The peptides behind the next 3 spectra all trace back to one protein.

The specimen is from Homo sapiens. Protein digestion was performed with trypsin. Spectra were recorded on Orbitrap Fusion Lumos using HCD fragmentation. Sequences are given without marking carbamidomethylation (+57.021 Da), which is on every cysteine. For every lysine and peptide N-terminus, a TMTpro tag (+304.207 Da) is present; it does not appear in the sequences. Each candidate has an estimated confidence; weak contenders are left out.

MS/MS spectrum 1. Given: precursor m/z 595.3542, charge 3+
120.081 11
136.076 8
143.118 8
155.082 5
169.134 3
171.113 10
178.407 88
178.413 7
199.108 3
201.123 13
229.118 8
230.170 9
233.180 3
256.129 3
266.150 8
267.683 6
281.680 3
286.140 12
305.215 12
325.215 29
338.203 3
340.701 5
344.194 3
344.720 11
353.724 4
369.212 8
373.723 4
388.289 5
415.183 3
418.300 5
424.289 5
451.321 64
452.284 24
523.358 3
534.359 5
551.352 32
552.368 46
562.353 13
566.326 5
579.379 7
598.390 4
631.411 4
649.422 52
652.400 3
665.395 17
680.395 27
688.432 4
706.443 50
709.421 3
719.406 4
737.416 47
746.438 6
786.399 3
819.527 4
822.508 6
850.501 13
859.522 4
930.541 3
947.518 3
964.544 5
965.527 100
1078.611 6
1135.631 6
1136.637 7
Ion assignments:
mz,ion
965.527,b6
451.321,y1
649.422,y3
706.443,y4
737.416,b4
552.368,y2
551.352,b2
325.215,y3(2+)
680.395,b3
452.284,b1
201.123,VQ(deam)-CO internal
850.501,b5
286.140,VQ(deam)G internal
305.215,intact tag
344.720,y4-H2O(2+)
120.081,imm(F)
171.113,GL internal
229.118,VQ(deam) internal
369.212,IGPT internal
143.118,GL-CO internal
1136.637,b8 isotope
1078.611,b7
822.508,a5
267.683,y2-H2O(2+)
1135.631,b8
424.289,a1
534.359,y2-H2O
155.082,GP internal
353.724,y4(2+)
719.406,b4-H2O
688.432,y4-H2O
819.527,y5
631.411,y3-H2O
199.108,PT internal
256.129,GPT internal
709.421,a4
415.183,Q(deam)GLD internal
652.400,a3
947.518,b6-H2O
523.358,a2
Best hit: FVQ(deam)GLDIGPTK
Probability: 0.99

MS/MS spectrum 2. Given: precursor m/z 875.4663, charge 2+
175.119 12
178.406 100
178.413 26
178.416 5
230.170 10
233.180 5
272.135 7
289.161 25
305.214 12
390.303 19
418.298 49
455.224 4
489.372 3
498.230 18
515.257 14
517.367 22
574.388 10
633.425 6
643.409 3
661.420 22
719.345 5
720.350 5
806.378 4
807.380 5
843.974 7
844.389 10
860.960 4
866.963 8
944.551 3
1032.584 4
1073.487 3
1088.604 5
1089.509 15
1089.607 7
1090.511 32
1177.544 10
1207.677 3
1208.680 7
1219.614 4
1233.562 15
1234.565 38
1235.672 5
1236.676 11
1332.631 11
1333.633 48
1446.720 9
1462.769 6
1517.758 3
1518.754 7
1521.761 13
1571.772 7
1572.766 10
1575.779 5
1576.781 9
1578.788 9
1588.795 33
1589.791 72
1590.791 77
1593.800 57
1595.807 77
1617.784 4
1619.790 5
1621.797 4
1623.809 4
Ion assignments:
mz,ion
418.298,b1
289.161,y2
661.420,b4
517.367,b2
390.303,a1
498.230,y4-NH3
1233.562,y11
1089.509,y9
515.257,y4
305.214,intact tag
175.119,y1
1332.631,y12
574.388,b3
272.135,y2-NH3
1089.607,b8 isotope
633.425,a4
1088.604,b8
719.345,y6
1235.672,b9
806.378,y7
1207.677,a9
944.551,b6
489.372,a2
643.409,b4-H2O
Best hit: LVGSPWSGFPENR
Probability: 0.99

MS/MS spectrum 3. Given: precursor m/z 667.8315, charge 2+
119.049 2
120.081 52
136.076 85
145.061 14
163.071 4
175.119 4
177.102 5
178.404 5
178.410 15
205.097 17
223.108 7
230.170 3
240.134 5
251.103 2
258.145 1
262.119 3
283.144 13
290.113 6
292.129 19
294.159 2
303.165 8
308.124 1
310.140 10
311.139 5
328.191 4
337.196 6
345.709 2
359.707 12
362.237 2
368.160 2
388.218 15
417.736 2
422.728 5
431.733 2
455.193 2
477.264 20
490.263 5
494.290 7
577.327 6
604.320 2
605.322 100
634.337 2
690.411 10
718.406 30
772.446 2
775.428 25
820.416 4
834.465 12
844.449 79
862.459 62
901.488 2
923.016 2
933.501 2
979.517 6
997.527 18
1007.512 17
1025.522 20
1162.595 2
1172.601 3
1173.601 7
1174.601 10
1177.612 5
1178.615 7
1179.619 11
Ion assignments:
mz,ion
605.322,b3
136.076,imm(Y)
844.449,b6-H2O
862.459,b6
120.081,imm(F)
718.406,b4
775.428,b5
1025.522,b7
477.264,b2
292.129,y3-H2O
997.527,a7
205.097,FG internal
1007.512,b7-H2O
145.061,y2-H2O
283.144,YF-CO internal
834.465,a6
690.411,a4
310.140,y3
223.108,SY-CO internal
290.113,GSY-H2O internal
577.327,a3
311.139,YF internal
177.102,FG-CO internal
240.134,IGS-H2O internal
163.071,y2
1172.601,b8
362.237,b1
368.160,YFG internal
251.103,SY internal
455.193,y4-H2O
308.124,GSY internal
258.145,IGS internal
Best hit: GDQIGSYFGS
Probability: 0.99

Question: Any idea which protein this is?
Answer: Integrin alpha-2 (ITGA2, P17301).

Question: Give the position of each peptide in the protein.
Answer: LVGSPWSGFPENR (64-76), FVQGLDIGPTK (198-208), GDQIGSYFGS (484-493).

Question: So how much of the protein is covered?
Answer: The peptides cover 34 of the 1181 residues, i.e. 3%.